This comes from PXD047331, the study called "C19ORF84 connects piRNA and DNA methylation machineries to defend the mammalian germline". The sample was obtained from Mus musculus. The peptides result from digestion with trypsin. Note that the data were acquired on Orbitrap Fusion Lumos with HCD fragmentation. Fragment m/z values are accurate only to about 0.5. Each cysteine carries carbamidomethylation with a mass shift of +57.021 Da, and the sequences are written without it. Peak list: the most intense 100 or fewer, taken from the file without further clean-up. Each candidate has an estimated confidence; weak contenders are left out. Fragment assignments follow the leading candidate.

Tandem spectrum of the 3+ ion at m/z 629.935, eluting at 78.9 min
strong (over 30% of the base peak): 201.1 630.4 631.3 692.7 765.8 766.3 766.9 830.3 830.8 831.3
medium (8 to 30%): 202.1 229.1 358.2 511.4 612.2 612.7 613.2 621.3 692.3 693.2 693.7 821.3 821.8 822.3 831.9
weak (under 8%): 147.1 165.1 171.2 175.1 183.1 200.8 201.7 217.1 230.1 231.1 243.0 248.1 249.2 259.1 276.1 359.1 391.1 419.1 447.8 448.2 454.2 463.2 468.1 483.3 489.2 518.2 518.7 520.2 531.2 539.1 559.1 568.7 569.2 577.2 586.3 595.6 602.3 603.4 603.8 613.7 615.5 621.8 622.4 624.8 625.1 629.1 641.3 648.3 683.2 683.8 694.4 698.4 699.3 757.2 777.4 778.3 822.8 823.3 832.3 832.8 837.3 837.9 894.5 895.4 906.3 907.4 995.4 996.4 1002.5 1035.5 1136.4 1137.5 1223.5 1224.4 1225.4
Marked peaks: 175.1 y1 +R, 391.1 y3 +TD, 520.2 y4 +E, 648.3 y5 +K, 777.4 y6 +E, 1035.5 y8 +EE, 1136.4 y9 +T, 1223.5 y10 +S, 612.2 y10++, 692.7 y11++ +C, 766.3 y12++ +F, 511.4 y12+++, 830.8 y13++ +E, 229.1 b2 +DL, 358.2 b3 +E, 821.3 y13-H2O++, 201.1 a2, 359.1 b3 13C, 778.3 y6 13C, 1137.5 y9 13C
ID: DLEFCSTEEEKETDR - secure, 99%
Modifications: only the fixed ones; Matched intensity: 35%; Bonds covered: 11 of 14; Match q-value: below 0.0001; Protein: La-related protein 7 (Larp7, Q05CL8); Taxon: Mus musculus; Residues whose order the peaks leave open: D1-L2, T13-D14